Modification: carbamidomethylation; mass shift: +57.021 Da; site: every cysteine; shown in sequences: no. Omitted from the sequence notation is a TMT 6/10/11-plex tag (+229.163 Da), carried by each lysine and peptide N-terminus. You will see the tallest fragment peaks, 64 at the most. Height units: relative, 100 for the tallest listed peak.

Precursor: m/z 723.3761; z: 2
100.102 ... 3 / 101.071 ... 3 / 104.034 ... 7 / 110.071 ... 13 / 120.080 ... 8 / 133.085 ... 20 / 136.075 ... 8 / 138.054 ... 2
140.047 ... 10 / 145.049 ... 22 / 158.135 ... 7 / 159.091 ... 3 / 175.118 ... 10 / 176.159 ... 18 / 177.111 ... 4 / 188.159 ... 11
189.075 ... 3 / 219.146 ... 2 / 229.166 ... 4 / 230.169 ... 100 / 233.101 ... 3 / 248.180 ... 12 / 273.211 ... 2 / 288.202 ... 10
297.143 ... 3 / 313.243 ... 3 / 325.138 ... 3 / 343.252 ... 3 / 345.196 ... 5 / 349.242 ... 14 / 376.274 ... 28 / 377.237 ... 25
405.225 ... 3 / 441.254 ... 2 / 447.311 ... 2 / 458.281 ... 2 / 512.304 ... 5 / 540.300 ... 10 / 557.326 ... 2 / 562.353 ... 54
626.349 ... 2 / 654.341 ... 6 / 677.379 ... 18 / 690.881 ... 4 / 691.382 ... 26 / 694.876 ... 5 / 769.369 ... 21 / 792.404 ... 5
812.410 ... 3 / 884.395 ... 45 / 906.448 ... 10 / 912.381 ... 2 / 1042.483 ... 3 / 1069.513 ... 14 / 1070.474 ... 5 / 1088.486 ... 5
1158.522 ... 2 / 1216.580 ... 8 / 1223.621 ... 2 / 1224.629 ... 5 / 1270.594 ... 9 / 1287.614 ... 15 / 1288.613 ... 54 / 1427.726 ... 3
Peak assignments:
- 376.274: y1
- 562.353: y2
- 677.379: y3
- 792.404: y4
- 906.448: y5
- 1069.513: y6
- 377.237: b1
- 540.300: b2
- 654.341: b3
- 769.369: b4
- 884.395: b5
- 1070.474: b6
- 349.242: a1
- 512.304: a2
- 626.349: a3
- 1042.483: a6
- 120.080: imm(F)
- 136.075: imm(Y)
- 159.091: imm(W)
- 230.169: tag ion
Leading candidate: FYNDDWK (99%)
Chemical formula: C63[13C]8H98N12[15N]2O18
Theoretical neutral mass: 1444.7393 Da
Precursor mass error: -1.1 ppm
Explained intensity: 53%
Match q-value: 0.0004
Order not fixed by the main ion series: none

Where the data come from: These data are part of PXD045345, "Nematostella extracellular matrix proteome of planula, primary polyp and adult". The sample is from Nematostella vectensis. Recorded for this sample: material: decellularized mesoglea (extracellular matrix). The proteins had been digested by trypsin. Mass spectrometer: Q Exactive.